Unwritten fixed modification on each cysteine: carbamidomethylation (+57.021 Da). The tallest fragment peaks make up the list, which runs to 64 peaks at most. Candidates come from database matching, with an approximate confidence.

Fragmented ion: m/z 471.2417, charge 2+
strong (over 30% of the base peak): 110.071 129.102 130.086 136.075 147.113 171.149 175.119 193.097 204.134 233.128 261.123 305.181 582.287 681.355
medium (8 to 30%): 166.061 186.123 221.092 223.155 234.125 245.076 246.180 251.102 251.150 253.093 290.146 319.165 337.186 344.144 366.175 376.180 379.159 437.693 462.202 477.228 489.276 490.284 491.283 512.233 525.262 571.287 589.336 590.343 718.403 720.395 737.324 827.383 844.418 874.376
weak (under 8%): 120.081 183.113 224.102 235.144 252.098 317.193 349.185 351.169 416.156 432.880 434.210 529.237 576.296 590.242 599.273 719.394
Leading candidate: PYVGGYTGK
Confidence in the match: 99%
Mods: none; Molecular formula: C44H64N10O13; Monoisotopic mass: 940.4654 Da; Error: +3.6 ppm; Share of listed intensity explained: 52%; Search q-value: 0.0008
Annotated peaks: 147.11 y1; 204.13 y2; 305.18 y3; 525.26 y5; 582.29 y6; 681.36 y7; 844.42 y8; 261.12 b2; 129.10 y1-H2O; 130.09 y1-NH3; 186.12 y2-H2O; 233.13 a2; 193.10 internal-GY-CO; 221.09 internal-GY; 379.16 internal-GGYT; 136.08 imm. Y

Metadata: The peptides result from digestion with trypsin. Peptides were fragmented with HCD and the spectra were recorded on Q Exactive.